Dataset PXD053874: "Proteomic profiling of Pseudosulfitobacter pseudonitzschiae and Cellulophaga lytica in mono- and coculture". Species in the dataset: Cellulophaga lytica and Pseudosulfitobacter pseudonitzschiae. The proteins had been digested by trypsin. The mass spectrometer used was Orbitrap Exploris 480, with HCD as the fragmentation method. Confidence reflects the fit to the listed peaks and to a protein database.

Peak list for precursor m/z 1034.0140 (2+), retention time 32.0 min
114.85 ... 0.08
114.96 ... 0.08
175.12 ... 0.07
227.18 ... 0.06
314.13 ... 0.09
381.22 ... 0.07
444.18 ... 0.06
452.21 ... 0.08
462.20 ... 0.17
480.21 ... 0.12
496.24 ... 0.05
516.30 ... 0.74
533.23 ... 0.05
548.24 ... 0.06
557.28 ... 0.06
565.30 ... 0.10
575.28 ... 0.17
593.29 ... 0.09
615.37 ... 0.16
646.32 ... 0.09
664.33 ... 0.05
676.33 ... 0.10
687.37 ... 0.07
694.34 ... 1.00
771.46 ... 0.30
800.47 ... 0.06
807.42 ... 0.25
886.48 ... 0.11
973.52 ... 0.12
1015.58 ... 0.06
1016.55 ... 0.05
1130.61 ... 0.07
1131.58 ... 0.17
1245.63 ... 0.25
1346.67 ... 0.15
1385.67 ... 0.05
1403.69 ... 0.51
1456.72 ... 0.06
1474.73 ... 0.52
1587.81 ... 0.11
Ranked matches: {"ATGSYIAGTNGTSN[Deamidated]GVVPMLR": 0.99}
Formula: C87H143N25O31S | Explained intensity: 64% | Backbone bonds with an ion: 12 of 20 | From protein: Ribonucleoside-diphosphate reductase (Celly_1670, F0RAT8) | Protein positions: 256-276 | Order not fixed by the main ion series: A1-Y5, G11-T12, G15-V16, P18-L20
Labelled peaks:
  516.30 y4
  1474.73 y15
  1403.69 y14
  771.46 y7
  1245.63 y12
  1131.58 y11
  575.28 b6-H2O
  462.20 b5-H2O
  615.37 y5
  1346.67 y13
  973.52 y9
  480.21 b5
  886.48 y8
  1587.81 y16
  565.30 a6
  646.32 b7-H2O
  593.29 b6
  452.21 a5
  175.12 y1
  1456.72 y15-H2O
  1385.67 y14-H2O
  664.33 b7